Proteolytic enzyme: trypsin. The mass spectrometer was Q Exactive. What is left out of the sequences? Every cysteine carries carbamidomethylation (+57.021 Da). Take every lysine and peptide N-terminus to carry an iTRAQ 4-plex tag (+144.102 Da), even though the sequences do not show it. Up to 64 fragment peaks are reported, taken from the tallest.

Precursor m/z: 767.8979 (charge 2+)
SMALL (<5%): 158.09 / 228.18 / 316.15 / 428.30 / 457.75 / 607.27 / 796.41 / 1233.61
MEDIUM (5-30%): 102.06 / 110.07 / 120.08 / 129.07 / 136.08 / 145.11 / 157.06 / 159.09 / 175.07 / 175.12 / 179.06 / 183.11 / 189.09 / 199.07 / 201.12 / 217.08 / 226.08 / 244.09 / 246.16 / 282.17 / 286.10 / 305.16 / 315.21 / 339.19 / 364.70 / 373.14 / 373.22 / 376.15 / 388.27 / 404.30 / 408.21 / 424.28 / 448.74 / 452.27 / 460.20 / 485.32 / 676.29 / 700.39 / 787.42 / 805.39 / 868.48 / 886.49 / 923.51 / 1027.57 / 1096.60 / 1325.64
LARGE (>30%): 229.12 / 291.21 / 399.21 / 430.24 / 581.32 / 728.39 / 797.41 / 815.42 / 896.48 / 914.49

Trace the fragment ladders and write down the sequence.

The precursor's neutral mass is 1533.781 Da, given m/z 767.8979 and charge 2+.

b fragments, read from the N-terminus, starting with one proton (1.007):
b1 282.17: +281.16 = H with the terminal +144.10
b2 339.19: +57.02 = G
b3 452.27: +113.08 = L/I
b4 581.32: +129.05 = E
b5 728.39: +147.07 = F
b6 815.42: +87.03 = S
b7 914.49: +99.07 = V
b8 1027.57: +113.08 = L/I
How far from the last b ion to MH+ minus water? 489.21 = an open gap

Combined: HGLEFSVL<gap 489.21>. These steps give only the mass of each gap. Each L may be isoleucine.

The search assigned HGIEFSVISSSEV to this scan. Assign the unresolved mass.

489.21: SSSEV, 489.207 by calculation
The whole peptide comes to 1533.780 Da, against 1533.781 measured.

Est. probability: 99%
Matched peaks:
797.41 b6-H2O
896.48 b7-H2O
399.21 b6-H2O++
581.32 b4
815.42 b6
229.12 y2-H2O
914.49 b7
728.39 b5
217.08 int(SE)
452.27 b3
145.11 tag ion
408.21 b6++
120.08 imm(F)
189.09 int(SE-CO)
183.11 int(IS-H2O)
424.28 a3
448.74 b7-H2O++
339.19 b2
199.07 int(SE-H2O)
700.39 a5
886.49 a7
157.06 int(SS-H2O)
1027.57 b8
282.17 b1
787.42 a6
102.06 imm(E)
201.12 int(IS)
110.07 imm(H)
175.07 int(SS)
1096.60 b9-H2O
457.75 b7++
316.15 y3-H2O